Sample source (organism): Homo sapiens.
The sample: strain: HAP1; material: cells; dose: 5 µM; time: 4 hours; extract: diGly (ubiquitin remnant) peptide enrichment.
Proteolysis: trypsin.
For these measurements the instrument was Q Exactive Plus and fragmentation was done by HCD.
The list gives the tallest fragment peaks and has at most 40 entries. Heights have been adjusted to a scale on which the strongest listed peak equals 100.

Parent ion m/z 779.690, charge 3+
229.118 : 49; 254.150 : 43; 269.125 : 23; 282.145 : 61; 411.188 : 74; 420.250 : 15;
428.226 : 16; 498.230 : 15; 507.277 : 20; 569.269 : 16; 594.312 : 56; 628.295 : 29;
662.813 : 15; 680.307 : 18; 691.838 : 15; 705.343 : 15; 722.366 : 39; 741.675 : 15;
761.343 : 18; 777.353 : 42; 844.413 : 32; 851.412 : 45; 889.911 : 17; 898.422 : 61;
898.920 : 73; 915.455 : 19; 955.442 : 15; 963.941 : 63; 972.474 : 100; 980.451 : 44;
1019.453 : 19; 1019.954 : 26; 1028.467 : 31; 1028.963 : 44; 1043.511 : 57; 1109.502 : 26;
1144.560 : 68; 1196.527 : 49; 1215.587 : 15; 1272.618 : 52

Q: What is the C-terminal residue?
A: Lysine [K].

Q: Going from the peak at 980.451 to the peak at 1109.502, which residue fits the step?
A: Gap: 129.051 | Match: glutamate (E) | Residue mass: 129.043

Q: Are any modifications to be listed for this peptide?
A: Yes, record cyclisation to pyroglutamate on the N-terminus and a diglycine remnant of ubiquitin on K6.

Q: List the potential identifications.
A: (pyro)-QAVEMK(gg)NDKSEEEQSSSSVK [probable]; or (pyro)-QAVEMKNDK(gg)SEEEQSSSSVK [outside chance]

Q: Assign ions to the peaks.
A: 420.250 y4, 507.277 y5, 594.312 y6, 722.366 y7, 851.412 y8, 980.451 y9, 1109.502 y10, 1196.527 y11, 662.813 y12²⁺, 777.353 y14²⁺, 963.941 y16²⁺, 1028.467 y17²⁺, 282.145 b3, 411.188 b4, 898.422 b7, 705.343 y7-NH3, 889.911 y15-NH3²⁺, 955.442 y16-NH3²⁺, 1019.453 y17-H2O²⁺, 1019.954 y17-NH3²⁺, 254.150 a3, 229.118 internal-VE, 1028.963 y17²⁺ M+1

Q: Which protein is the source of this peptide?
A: Heterogeneous nuclear ribonucleoproteins C1/C2 (HNRNPC, P07910), residues 224 to 243.

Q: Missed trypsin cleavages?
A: Total missed: 1 (after K9).

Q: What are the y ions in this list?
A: y4, y5, y6, y7, y8, y9, y10, y11, y12, y14, y16 and y17.